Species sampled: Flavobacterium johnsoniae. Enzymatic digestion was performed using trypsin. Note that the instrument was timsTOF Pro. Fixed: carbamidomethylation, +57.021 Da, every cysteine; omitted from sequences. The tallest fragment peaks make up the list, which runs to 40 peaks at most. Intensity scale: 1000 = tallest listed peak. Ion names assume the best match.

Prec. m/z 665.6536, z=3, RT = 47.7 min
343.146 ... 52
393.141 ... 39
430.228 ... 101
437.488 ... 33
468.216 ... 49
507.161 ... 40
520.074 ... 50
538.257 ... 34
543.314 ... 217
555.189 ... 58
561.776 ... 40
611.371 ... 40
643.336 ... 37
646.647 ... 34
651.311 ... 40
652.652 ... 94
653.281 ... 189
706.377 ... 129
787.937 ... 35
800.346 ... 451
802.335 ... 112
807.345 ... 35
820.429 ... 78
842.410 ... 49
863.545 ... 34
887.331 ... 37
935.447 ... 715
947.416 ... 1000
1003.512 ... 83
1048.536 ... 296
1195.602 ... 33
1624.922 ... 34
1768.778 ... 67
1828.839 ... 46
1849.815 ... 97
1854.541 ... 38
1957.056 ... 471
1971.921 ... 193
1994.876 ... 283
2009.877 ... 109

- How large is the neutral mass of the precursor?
  1993.939 Da, which is the difference m/z − 1.00728 multiplied by 3.

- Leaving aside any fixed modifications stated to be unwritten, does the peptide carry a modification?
  No modifications to list.

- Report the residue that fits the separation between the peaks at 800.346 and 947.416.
  Observed 147.070, residue mass 147.068, matched to phenylalanine (F).

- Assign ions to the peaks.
  538.26 = y4; 653.28 = y5; 800.35 = y6; 947.42 = y7; 430.23 = b4; 543.31 = b5; 706.38 = b6; 820.43 = b7; 935.45 = b8; 1048.54 = b9; 1195.60 = b10; 1849.82 = y15-NH3; 393.14 = internal YND

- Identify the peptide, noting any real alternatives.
  KSDVLYNDIFFDDFEK (confidence 0.99)

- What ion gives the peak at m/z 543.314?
  The identity of the m/z 543.314 peak is b5: the first 5 residues (KSDVL), charge 1+.

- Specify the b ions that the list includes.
  b4, b5, b6, b7, b8, b9 and b10.

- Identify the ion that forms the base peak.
  m/z 947.416 is assigned as y7, that is, the last 7 residues (FFDDFEK), charge 1+.

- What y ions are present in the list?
  y4, y5, y6 and y7.